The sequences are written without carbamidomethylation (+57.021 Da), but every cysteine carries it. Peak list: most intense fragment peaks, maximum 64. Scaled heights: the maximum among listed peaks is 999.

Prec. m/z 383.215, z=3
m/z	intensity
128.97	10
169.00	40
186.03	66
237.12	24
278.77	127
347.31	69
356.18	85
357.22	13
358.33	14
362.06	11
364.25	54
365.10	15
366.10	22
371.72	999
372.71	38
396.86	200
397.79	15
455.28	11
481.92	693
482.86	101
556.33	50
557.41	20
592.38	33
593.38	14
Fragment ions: y5 = 556.33, y5++ = 278.77, y6++ = 347.31, y7++ = 396.86, y8++ = 481.92, y9+++ = 364.25, b2 = 186.03, b3 = 356.18, b4 = 455.28, b5 = 592.38, b2-NH3 = 169.00, b3 isotope = 357.22, y5 isotope = 557.41, b5 isotope = 593.38
Potential peptides: {"GQK[Acetyl]VHPNGIR": "good"}
Modified residues: acetylation on K3
Formula: C49H82N18O14
Theoretical neutral mass: 1146.6258 Da
Matched intensity: 54%
Cleavages seen: 5 of 9
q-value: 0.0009
Order not shown by the fragments: P6-R10

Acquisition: Digest: trypsin. Instrument and fragmentation method: LTQ Orbitrap Elite, CID. The fragment scans are low resolution (about ±0.5 m/z).